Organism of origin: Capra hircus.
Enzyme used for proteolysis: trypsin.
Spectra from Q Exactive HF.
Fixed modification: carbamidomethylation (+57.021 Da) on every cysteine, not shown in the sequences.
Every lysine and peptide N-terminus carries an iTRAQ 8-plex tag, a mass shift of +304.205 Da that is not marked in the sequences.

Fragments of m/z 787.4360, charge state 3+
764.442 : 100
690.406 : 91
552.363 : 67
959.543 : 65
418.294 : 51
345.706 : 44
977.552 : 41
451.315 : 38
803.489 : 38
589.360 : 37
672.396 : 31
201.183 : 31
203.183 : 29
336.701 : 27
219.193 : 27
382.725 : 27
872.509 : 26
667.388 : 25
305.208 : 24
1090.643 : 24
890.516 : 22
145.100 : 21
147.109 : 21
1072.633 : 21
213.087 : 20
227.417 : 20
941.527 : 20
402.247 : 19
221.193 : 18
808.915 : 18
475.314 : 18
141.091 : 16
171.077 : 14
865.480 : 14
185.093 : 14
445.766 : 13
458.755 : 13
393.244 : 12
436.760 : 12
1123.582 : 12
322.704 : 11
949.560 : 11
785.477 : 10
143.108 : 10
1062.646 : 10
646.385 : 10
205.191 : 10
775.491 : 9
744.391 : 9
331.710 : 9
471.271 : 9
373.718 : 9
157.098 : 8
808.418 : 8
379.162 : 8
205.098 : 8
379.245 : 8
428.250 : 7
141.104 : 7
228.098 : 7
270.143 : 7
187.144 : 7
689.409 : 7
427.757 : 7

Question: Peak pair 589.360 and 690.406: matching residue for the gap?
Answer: That is a gap of 101.046, so it matches threonine (T) (residue mass 101.048).

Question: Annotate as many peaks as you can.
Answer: y1 +K (451.315); y2 +T (552.363); y3 +D (667.388); y4 +P (764.442); y4++ (382.725); y5 +T (865.480); y9 (1123.582); b1 +L (418.294); b2 +G (475.314); b3 +N (589.360); b4 +T (690.406); b5 +I (803.489); b6 +S (890.516); b7 +S (977.552); b8 +L (1090.643); y4-H2O++ (373.718); b4-H2O (672.396); b5-H2O (785.477); b6-H2O (872.509); b7-H2O (959.543); b8-H2O (1072.633); a5 (775.491); a7 (949.560); a8 (1062.646); int PD-CO (185.093); int FG (205.098); int PD (213.087); intact tag (305.208)

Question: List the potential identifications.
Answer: LGNTISSLFGGGSTPDTK
Chance of being right: 0.99